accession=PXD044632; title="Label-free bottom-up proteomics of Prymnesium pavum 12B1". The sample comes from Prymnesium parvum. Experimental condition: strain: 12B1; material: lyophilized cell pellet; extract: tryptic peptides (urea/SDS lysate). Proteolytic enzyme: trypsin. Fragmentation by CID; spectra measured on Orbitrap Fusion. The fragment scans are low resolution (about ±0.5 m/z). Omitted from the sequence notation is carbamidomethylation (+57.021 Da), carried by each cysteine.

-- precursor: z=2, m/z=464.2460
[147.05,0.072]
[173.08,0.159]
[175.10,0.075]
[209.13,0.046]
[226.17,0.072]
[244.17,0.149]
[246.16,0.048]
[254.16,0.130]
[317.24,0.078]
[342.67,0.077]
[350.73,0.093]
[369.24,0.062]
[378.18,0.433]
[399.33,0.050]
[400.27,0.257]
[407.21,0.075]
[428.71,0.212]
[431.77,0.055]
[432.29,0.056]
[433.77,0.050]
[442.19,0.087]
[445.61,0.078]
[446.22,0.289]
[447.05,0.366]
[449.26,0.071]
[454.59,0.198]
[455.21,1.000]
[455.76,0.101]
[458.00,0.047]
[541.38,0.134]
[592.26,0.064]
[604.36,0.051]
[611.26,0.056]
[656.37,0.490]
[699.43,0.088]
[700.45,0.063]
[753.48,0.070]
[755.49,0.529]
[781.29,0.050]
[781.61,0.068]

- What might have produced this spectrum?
  ATVDSHGLK
Conf.: 0.99
Close rivals: nothing close

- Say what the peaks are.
  147.05 (y1), 317.24 (y3), 541.38 (y5), 656.37 (y6), 755.49 (y7), 378.18 (y7(2+)), 428.71 (y8(2+)), 173.08 (b2), 611.26 (b6), 781.29 (b8), 254.16 (b3-H2O), 369.24 (b4-H2O), 244.17 (a3), 446.22 (a5), 753.48 (a8), 455.21 (prec-H2O(2+))

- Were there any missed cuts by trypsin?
  No site was missed.